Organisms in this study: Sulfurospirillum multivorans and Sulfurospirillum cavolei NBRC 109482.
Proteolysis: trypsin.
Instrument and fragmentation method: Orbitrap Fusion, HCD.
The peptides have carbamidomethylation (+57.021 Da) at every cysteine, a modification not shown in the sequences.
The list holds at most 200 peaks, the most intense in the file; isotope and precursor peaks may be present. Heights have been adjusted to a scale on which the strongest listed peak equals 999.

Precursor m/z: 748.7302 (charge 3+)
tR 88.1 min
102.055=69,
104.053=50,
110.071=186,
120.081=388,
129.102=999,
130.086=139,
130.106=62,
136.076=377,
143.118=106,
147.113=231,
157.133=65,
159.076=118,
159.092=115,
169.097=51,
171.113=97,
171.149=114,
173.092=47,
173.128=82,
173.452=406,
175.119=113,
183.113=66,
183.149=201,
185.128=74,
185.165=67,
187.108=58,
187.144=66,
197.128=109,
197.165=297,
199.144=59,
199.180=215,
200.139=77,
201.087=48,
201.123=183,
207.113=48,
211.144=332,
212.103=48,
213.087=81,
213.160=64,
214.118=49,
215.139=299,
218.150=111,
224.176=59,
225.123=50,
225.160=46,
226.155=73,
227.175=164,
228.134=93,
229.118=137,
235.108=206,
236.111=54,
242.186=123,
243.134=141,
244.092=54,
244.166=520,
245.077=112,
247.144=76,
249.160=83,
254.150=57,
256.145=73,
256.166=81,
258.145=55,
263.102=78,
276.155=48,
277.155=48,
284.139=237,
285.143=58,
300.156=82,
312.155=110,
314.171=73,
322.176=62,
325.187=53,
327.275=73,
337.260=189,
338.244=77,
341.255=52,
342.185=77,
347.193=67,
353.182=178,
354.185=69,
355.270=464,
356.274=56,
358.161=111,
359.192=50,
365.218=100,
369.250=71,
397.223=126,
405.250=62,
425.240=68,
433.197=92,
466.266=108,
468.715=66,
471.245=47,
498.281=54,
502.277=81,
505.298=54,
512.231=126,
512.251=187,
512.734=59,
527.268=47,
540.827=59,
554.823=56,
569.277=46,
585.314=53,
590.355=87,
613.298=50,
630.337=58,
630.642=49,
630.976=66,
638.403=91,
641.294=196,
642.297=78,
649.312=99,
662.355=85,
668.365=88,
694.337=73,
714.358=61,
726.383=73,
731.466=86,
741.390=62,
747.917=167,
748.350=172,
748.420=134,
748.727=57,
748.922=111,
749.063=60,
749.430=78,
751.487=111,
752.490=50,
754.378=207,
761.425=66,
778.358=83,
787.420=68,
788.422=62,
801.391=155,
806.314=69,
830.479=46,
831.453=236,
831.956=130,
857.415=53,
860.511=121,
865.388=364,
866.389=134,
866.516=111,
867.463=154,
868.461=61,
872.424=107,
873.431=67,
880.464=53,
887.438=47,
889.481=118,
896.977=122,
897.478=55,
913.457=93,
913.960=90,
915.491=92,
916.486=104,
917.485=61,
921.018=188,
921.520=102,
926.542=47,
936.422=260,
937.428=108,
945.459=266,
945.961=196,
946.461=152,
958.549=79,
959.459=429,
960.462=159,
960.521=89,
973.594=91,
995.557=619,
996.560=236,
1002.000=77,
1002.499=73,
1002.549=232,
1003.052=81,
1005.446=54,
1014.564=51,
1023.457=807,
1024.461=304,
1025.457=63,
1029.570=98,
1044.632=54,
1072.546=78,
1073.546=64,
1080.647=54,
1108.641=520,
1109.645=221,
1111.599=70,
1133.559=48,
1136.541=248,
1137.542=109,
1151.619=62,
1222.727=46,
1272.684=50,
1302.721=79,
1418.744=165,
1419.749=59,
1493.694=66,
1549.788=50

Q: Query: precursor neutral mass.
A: Result 2243.169 Da; calc: (m/z − 1.00728) × 3.

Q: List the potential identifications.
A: KLLPWIDELLSASEM[+15.9949]HFAK
Match probability: 0.99

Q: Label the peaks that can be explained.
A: 102.055: immonium E; 104.053: immonium M; 110.071: immonium H; 120.081: immonium F; 129.102: y1-H2O; 130.086: y1-NH3; 130.106: y1-H2O+i; 147.113: y1; 159.092: immonium W; 183.113: y3(2+); 200.139: y2-H2O; 201.123: y2-NH3; 218.150: y2; 224.176: b2-H2O; 225.160: b2-NH3; 242.186: b2; 327.275: a3; 337.260: b3-H2O; 338.244: b3-NH3; 355.270: b3; 356.274: b3+i; 358.161: internal IDE; 365.218: y3; 397.223: internal LPW; 433.197: y7(2+); 468.715: y8(2+); 471.245: internal IDEL; 498.281: b8(2+); 502.277: y4; 512.231: y9(2+); 512.251: internal PWID; 512.734: y9(2+)+i; 554.823: b9(2+); 585.314: y5-CH4SO; 630.642: y16(3+); 630.976: y16(3+)+i; 638.403: b5; 641.294: internal PWIDE; 642.297: internal PWIDE+i; 649.312: y5; 714.358: y6-CH4SO; 748.727: parent(3+); 749.063: parent(3+)+i; 751.487: b6; 752.490: b6+i; 754.378: internal PWIDEL; 778.358: y6; 801.391: y7-CH4SO; 865.388: y7; 866.389: y7+i; 866.516: b7; 872.424: y8-CH4SO; 873.431: y8-CH4SO+i; 913.457: y16-CH4SO(2+); 913.960: y16-CH4SO(2+)+i; 936.422: y8; 937.428: y8+i; 945.459: y16(2+); 945.961: y16(2+)+i; 946.461: y16(2+)+2i; 959.459: y9-CH4SO; 960.462: y9-CH4SO+i; 995.557: b8; 996.560: b8+i; 1002.000: y17(2+); 1002.499: y17(2+)+i; 1005.446: y9-H2O; 1023.457: y9; 1024.461: y9+i; 1025.457: y9+2i; 1072.546: y10-CH4SO; 1073.546: y10-CH4SO+i; 1080.647: a9; 1108.641: b9; 1109.645: b9+i; 1136.541: y10; 1137.542: y10+i; 1493.694: y13
Probably co-isolated: ELPLMPSNVLHVGWSIIDPK, charge 3, m/z 749.07; its peaks: 243.134: b2; 244.166: y2; 359.192: y3; 915.491: y8; 1014.564: y9; 1151.619: y10